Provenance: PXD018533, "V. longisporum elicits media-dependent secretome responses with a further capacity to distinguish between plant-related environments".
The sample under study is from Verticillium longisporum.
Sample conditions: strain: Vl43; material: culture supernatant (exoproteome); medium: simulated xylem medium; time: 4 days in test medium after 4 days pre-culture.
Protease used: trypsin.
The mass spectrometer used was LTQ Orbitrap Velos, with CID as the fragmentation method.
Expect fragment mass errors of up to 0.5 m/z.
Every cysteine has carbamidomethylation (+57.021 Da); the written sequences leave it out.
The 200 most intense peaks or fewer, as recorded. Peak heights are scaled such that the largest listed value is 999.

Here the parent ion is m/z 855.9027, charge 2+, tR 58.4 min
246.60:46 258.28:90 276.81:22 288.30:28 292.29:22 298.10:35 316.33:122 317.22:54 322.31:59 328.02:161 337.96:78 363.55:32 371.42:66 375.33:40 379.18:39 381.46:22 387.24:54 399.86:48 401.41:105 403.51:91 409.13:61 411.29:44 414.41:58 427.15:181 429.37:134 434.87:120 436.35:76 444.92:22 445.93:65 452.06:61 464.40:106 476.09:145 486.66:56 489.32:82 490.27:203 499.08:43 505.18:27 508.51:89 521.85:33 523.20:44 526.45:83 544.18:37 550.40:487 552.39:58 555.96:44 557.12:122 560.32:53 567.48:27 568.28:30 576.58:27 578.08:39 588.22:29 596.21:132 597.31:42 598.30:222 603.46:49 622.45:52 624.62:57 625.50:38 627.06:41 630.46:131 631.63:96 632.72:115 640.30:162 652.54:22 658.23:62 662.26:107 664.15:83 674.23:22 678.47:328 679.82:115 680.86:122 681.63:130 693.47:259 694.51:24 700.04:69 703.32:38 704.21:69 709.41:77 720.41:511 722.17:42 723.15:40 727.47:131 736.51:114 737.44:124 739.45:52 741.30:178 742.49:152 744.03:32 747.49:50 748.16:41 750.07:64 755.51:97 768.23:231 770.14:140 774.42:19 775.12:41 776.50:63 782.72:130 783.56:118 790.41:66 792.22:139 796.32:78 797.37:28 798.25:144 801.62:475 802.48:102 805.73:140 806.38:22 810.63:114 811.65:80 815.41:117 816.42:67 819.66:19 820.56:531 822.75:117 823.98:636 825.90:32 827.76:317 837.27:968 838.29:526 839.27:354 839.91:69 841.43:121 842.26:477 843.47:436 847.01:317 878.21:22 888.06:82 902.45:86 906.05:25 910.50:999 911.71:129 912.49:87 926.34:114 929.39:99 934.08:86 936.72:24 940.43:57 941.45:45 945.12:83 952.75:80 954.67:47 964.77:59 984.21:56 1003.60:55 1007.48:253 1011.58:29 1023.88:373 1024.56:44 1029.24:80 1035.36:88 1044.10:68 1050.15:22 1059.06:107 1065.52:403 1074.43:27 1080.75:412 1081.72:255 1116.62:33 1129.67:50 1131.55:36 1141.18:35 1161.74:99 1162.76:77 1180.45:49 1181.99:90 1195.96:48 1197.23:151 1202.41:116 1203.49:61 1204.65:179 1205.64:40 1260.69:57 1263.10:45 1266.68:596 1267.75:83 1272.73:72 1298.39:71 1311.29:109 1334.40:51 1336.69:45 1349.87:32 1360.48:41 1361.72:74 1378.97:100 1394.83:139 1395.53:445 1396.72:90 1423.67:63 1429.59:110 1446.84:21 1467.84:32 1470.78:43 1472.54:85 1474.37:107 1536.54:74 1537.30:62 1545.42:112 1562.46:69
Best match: M[Oxidation]PAEWGITMQDFLR, confident, 99%
Modified residues: oxidation on M1
Monoisotopic mass: 1709.7905 Da
Precursor mass error: +0.2 ppm
Intensity explained: 24%
Bond coverage: 10 of 13
Measured neutral mass: 1709.791 Da
Residues whose order the peaks leave open: P2-A3, D11-F12, L13-R14
Marked peaks:
| m/z | ion |
|---|---|
| 316.33 | b3 |
| 427.15 | b4-H2O |
| 550.40 | y4 |
| 678.47 | y5 |
| 782.72 | y13²⁺ |
| 801.62 | b7 |
| 802.48 | b7 13C |
| 847.01 | precursor-H2O²⁺ |
| 902.45 | b8 |
| 910.50 | y7 |
| 1023.88 | y8 |
| 1080.75 | y9 |
| 1081.72 | y9 13C |
| 1161.74 | b10 |
| 1162.76 | b10 13C |
| 1266.68 | y10 |
| 1267.75 | y10 13C |
| 1395.53 | y11 |
| 1396.72 | y11 13C |
| 1423.67 | b12 |